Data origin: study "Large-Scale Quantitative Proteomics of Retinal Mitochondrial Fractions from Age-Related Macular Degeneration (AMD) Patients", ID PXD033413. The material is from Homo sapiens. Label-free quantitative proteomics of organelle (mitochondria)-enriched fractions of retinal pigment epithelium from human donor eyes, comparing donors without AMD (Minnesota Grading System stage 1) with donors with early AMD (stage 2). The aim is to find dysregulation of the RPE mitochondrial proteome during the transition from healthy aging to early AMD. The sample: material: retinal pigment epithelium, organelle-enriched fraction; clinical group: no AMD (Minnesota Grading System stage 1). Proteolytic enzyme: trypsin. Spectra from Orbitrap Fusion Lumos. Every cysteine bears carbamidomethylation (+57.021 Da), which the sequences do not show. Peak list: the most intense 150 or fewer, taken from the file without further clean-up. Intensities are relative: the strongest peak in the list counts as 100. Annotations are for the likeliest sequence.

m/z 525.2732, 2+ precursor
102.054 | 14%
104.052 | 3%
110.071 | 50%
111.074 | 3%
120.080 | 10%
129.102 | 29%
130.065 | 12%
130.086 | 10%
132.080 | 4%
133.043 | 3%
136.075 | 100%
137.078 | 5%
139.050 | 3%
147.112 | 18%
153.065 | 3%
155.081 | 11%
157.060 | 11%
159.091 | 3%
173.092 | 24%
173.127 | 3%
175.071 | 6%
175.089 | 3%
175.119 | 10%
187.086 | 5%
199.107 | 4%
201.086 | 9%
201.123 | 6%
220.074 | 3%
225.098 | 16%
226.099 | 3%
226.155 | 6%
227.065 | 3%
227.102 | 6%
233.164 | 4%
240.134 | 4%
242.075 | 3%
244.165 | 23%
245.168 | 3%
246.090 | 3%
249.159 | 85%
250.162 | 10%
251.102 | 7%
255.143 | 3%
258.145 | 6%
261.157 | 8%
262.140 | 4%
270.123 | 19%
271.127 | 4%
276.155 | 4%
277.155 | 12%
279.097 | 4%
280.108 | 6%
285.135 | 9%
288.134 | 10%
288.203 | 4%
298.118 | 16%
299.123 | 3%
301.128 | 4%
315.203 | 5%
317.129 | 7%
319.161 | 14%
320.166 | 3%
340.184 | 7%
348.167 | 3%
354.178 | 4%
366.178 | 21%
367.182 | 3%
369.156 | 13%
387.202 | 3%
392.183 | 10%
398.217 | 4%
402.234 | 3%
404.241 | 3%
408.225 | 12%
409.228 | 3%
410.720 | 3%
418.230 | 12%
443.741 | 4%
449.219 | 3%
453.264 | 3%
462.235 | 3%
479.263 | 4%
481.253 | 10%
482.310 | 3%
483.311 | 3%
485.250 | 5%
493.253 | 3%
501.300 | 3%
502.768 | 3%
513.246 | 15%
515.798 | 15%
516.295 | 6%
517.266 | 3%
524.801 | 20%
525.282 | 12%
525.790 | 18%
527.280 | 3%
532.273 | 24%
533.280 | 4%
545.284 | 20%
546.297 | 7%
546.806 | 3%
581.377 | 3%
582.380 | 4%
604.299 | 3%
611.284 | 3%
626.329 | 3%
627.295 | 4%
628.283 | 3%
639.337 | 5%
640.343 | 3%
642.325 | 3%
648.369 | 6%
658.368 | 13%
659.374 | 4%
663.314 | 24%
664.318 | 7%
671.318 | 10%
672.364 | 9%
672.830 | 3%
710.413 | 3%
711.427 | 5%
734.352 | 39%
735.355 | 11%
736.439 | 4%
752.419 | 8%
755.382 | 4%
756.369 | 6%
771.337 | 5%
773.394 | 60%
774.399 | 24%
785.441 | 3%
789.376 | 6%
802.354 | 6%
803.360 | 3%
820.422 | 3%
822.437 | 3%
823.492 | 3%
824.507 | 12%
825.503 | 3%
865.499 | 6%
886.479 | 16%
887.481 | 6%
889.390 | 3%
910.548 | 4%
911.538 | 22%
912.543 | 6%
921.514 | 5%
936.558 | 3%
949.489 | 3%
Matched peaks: 136.075 = imm. Y; 249.159 = a2; 773.394 = y6; 110.071 = imm. H; 129.102 = y1-H2O; 774.399 = y6 M+1; 366.178 = internal-DIH; 545.284 = y4; 147.112 = y1; 886.479 = y7; 513.246 = internal-DIHF; 658.368 = y5; 277.155 = b2; 408.225 = y3; 120.080 = imm. F; 392.183 = b3; 130.086 = y1-NH3; 250.162 = a2 M+1; 261.157 = y2; 887.481 = y7 M+1; 756.369 = y6-NH3; 137.078 = imm. Y M+1; 755.382 = y6-H2O; 443.741 = y7++; 398.217 = internal-IHF; 659.374 = y5 M+1; 479.263 = internal-IDIH; 642.325 = b5; 387.202 = y6++; 111.074 = imm. H M+1; 409.228 = y3 M+1; 367.182 = internal-DIH M+1
Peptide candidates:
1. YIDIHFNK: confident
Mods: none; Intensity explained: 42%; Cleavages seen: 7 of 7; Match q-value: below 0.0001; From protein: Unconventional myosin-VIIa (MYO7A, Q13402); Species: Homo sapiens; Neutral mass: 1048.532 Da; Stretches of unproven order: none
Apparently also in the isolation window: AEDSGEYHCVYHFVSAPK/4 at m/z 524.73, with 201.086 = b2; 244.165 = y2; 315.203 = y3; 402.234 = y4; 501.300 = y5; 648.369 = y6